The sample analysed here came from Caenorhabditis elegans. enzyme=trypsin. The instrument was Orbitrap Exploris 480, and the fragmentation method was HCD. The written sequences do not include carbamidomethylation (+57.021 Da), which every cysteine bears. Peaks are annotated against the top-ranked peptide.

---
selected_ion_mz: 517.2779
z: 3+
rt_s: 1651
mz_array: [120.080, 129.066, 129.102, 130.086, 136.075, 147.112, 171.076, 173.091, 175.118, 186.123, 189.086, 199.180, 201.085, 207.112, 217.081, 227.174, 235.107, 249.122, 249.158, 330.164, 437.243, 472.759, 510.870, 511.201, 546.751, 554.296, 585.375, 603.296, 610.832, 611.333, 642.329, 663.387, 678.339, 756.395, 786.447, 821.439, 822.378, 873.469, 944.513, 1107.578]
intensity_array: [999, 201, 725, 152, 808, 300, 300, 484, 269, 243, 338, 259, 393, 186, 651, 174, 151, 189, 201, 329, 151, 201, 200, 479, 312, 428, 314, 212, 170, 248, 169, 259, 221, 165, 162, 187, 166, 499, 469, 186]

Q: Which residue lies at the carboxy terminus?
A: Lysine, symbol K.

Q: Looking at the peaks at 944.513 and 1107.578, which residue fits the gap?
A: Gap 163.065: tyrosine (Y), residue mass 163.063.

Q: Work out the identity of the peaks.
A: 129.102 -> y(1)-H2O, 130.086 -> y(1)-NH3, 136.075 -> imm(Y), 147.112 -> y(1), 189.086 -> a(2), 199.180 -> int LL-CO, 207.112 -> int YA-CO, 217.081 -> b(2), 227.174 -> int LL, 235.107 -> int YA, 330.164 -> b(3), 437.243 -> y(8)++, 472.759 -> y(9)++, 554.296 -> y(10)++, 585.375 -> y(5), 610.832 -> y(11)++, 611.333 -> y(11)++ iso1, 786.447 -> y(7), 873.469 -> y(8), 944.513 -> y(9), 1107.578 -> y(10)

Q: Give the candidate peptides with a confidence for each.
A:
1. TDLLYASSNPVNKK, high, 99%